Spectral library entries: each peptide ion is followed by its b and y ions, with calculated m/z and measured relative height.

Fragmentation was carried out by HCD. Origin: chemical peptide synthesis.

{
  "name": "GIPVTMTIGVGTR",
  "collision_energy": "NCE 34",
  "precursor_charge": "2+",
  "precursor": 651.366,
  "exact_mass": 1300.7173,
  "mz": [171.113,175.119,268.166,367.234,700.370,813.454],
  "intensity": [34,100,17,13,31,37],
  "assignment": ["b2","y1","b3","b4","b7","b8"]
}

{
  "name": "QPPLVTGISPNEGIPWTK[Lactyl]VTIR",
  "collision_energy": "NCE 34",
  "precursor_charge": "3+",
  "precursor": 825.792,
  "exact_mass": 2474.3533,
  "mz": [175.119,226.119,288.203,389.251,488.319,536.811,688.435,693.393,789.483,806.477,893.509,975.562,1072.615,1185.699,1242.720,1290.669,1403.753],
  "intensity": [16,1,4,4,4,19,5,1,21,6,7,11,100,1,3,7,2],
  "assignment": ["y1","b2","y2","y3","y4","y8++","y5","b7","y6","b8","b9","y7","y8","y9","y10","b13","b14"]
}

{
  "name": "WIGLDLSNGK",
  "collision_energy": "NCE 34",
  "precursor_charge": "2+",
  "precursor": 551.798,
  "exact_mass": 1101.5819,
  "mz": [147.113,204.134,300.171,318.177,357.192,405.209,518.293,633.320,746.404,785.419,803.426,916.510],
  "intensity": [4,7,11,20,5,28,22,20,11,6,100,22],
  "assignment": ["y1","y2","b2","y3","b3","y4","y5","y6","y7","b7","y8","y9"]
}

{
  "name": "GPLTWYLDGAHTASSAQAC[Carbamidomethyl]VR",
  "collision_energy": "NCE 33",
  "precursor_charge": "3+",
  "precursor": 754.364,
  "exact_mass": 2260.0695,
  "mz": [155.081,175.119,268.166,369.213,434.218,505.255,594.283,629.802,633.314,658.312,715.826,772.368,791.383,814.889,853.899,878.415,946.939,949.452,997.463,1050.500,1187.559,1315.617,1430.644,1543.728],
  "intensity": [100,44,24,19,11,10,12,10,15,13,19,47,17,12,44,45,29,77,39,69,42,18,14,11],
  "assignment": ["b2","y1","b3","b4","y3","y4","y11++","y12++","y5","y13++","y14++","y15++","y7","b16++","y16++","y8","y17++","y9","y18++","y10","y11","y13","y14","y15"]
}

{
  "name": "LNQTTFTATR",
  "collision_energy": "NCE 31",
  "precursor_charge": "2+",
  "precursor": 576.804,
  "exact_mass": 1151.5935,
  "mz": [175.119,228.134,276.167,298.164,347.204,348.687,356.193,399.211,448.251,457.241,463.241,520.262,558.288,595.320,696.367,705.357,797.415,806.404,925.474,1039.517],
  "intensity": [27,57,13,2,26,1,19,1,48,4,3,1,2,57,92,1,100,1,66,11],
  "assignment": ["y1","b2","y2","y5++","y3","y6++","b3","y7++","y4","b4","y8++","y9++","b5","y5","y6","b6","y7","b7","y8","y9"]
}

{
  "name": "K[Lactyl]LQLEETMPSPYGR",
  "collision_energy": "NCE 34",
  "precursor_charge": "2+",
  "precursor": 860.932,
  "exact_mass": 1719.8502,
  "mz": [175.119,232.140,314.207,442.266,492.257,579.289,676.341,807.382,908.429,1037.472,1166.515,1279.599,1407.657,1520.741],
  "intensity": [69,9,42,56,14,7,100,33,36,40,74,66,55,12],
  "assignment": ["y1","y2","b2","b3","y4","y5","y6","y7","y8","y9","y10","y11","y12","y13"]
}

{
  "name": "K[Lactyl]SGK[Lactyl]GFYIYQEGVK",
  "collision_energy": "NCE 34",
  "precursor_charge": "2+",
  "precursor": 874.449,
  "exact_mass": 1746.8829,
  "mz": [147.113,288.155,303.203,345.177,432.245,545.293,560.304,723.351,723.367,836.451,999.515,1146.583,1203.604,1403.721,1460.742,1547.774],
  "intensity": [49,53,31,66,48,13,34,90,90,25,51,15,100,13,23,25],
  "assignment": ["y1","b2","y3","b3","y4","b4","y5","b11++","y6","y7","y8","y9","y10","y11","y12","y13"]
}

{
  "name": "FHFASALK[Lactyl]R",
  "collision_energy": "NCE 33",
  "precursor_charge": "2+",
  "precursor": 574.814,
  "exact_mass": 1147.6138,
  "mz": [175.119,285.135,432.203,488.319,501.280,559.356,590.272,646.388,717.425,864.494,1001.553],
  "intensity": [19,72,15,2,20,3,2,15,43,100,2],
  "assignment": ["y1","b2","b3","y3","y8++","y4","b5","y5","y6","y7","y8"]
}